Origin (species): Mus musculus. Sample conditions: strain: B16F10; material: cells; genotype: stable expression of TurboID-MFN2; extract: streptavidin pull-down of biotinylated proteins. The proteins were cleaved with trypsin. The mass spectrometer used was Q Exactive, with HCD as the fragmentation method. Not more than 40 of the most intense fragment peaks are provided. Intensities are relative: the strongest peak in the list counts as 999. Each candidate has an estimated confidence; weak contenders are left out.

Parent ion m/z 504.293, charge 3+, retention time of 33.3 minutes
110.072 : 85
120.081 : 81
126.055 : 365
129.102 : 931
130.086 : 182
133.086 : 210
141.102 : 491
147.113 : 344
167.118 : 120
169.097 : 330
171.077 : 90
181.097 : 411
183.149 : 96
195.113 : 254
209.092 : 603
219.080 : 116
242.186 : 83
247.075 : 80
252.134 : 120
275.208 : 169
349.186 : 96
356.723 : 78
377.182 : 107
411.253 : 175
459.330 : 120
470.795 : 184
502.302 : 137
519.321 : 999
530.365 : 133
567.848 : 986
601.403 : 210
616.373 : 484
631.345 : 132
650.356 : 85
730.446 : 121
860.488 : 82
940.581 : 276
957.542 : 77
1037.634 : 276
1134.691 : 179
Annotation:
* 147.113 = y1 +K
* 275.208 = y2 +K
* 459.330 = y4 +AL
* 530.365 = y5 +A
* 601.403 = y6 +A
* 730.446 = y7 +E
* 940.581 = y9 +PL
* 470.795 = y9(2+)
* 1037.634 = y10 +P
* 519.321 = y10(2+)
* 1134.691 = y11 +P
* 567.848 = y11(2+)
* 616.373 = y12(2+) +P
* 411.253 = y12(3+)
* 209.092 = b2 +[Gln->pyro-Glu]-QP
* 377.182 = b4 +AP
* 129.102 = y1-H2O
* 130.086 = y1-NH3
* 356.723 = y7-H2O(2+)
* 181.097 = a2
* 252.134 = a3
* 349.186 = a4
* 141.102 = PA-CO internal
* 167.118 = PP-CO internal
* 169.097 = PA internal
* 195.113 = PP internal
* 242.186 = LK internal
* 502.302 = PPPPL internal
* 631.345 = PPPPLE internal
Proposed peptide: [Gln->pyro-Glu]-QPAPPPPLEAAALKK, firm
Molecular formula: C71H115N17O19
Matched intensity: 86%
Bonds covered: 11 of 14
Taxon: Mus musculus
Order taken from the database: Q1-P2, P7-L8, A12-L13